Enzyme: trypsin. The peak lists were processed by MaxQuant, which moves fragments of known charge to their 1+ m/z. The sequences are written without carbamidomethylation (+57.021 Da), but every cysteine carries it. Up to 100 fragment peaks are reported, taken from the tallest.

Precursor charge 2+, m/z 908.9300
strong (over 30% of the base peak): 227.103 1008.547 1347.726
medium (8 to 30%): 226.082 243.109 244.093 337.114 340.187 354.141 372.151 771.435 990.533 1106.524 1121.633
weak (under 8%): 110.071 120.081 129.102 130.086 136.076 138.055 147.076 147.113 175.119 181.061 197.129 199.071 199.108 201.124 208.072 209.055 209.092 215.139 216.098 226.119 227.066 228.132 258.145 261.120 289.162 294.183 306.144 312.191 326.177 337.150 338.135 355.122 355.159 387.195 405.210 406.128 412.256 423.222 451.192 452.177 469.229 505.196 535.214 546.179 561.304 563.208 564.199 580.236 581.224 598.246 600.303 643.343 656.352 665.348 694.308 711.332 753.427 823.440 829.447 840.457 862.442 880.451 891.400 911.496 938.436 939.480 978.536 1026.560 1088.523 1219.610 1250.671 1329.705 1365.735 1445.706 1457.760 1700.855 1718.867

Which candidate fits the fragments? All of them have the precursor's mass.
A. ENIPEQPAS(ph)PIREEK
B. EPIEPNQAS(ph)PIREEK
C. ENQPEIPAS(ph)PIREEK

C; ENQPEIPAS(ph)PIREEK. Matched ions (b and y): 7 for A, 7 for B and 11 for C.

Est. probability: 0.99
Fragment assignments:
1008.547	y9-H3PO4
1347.726	y12-H3PO4
227.103	int(PE)
226.082	b2-H2O
771.435	y6
1106.524	y9
354.141	b3-H2O
372.151	b3
340.187	int(PEI)
243.109	int(NQ)
244.093	b2
1121.633	y10-H3PO4
840.457	y7-H3PO4
147.113	y1
1445.706	y12
129.102	y1-H2O
199.108	int(PE-CO)
561.304	y4
580.236	b5-H2O
1219.610	y10
598.246	b5
130.086	y1-NH3
711.332	b6
1250.671	y11-H3PO4
911.496	y8-H3PO4
209.092	int(PE-H2O)
451.192	b4-H2O
226.119	int(QP)
258.145	y2-H2O
355.159	int(QPE)
216.098	a2
694.308	b6-NH3
581.224	b5-NH3
227.066	b2-NH3
753.427	y6-H2O
1088.523	y9-H2O
452.177	b4-NH3
938.436	y7
337.150	int(QPE-H2O)
355.122	b3-NH3